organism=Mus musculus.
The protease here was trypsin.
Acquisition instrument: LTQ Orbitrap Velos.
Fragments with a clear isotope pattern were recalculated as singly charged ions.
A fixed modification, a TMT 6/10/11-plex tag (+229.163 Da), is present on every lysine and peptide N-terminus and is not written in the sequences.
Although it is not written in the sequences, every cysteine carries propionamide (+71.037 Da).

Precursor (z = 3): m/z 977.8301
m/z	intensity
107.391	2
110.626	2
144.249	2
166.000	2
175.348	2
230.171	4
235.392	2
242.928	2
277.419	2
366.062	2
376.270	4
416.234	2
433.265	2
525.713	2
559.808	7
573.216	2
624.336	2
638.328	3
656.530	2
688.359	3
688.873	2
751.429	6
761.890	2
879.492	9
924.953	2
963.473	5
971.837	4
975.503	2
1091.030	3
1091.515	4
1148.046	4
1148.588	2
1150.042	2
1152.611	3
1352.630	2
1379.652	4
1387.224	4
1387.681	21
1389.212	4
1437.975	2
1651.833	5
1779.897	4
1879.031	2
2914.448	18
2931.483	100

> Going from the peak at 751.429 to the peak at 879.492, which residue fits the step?
It works out to 128.063, which fits glutamine (Q) (residue mass 128.059).

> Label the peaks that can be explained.
376.270  y1
751.429  y4
879.492  y5
1152.611  y7
416.234  b2
559.808  b6++
624.336  b7++
688.359  b8++
761.890  b9++
1651.833  b10
1779.897  b11
1091.030  b14++
1148.046  b15++
971.837  prec-H2O+++
2931.483  prec
230.171  intact tag

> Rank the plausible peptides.
1. ADETKDEQFEQCVQNFNK (99%)

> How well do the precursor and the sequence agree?
From the calculated m/z, 977.8302, an error of -0.1 ppm follows.

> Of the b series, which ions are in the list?
b2, b6, b7, b8, b9, b10, b11, b14 and b15.

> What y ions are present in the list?
y1, y4, y5 and y7.